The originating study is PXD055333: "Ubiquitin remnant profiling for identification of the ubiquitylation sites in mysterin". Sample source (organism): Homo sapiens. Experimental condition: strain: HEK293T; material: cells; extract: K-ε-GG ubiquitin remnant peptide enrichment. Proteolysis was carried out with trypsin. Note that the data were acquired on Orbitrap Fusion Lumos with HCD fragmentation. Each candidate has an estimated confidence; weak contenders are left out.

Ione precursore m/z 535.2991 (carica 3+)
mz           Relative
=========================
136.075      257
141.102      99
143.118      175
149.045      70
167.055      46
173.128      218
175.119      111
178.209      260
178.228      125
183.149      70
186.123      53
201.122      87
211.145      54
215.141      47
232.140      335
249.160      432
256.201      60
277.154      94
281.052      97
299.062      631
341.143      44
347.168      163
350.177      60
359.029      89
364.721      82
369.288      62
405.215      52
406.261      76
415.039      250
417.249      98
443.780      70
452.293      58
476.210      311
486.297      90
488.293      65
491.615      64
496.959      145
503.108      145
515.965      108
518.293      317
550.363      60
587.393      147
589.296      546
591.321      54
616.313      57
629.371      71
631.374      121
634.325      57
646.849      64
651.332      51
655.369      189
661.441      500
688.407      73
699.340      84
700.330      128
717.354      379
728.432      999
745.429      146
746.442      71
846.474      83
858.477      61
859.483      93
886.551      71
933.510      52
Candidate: YIQQTK[+114.0429]PLTLER
Probability: 99%
PTMs: a diglycine remnant of ubiquitin on K6 | Precursor error: +1.6 ppm | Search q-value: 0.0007 | Protein's organism: Homo sapiens | Neutral mass: 1602.875 Da | Residues the ladder does not order: Y1-I2, Q4-T5, L10-E11
Fragment matches:
| m/z | ion |
|---|---|
| 136.075 | imm(Y) |
| 175.119 | y1 |
| 249.160 | a2 |
| 277.154 | b2 |
| 364.721 | y6^2 |
| 405.215 | b3 |
| 417.249 | y3 |
| 518.293 | y4 |
| 616.313 | b5-H2O |
| 631.374 | y5 |
| 634.325 | b5 |
| 655.369 | y10-H2O^2 |
| 728.432 | y6 |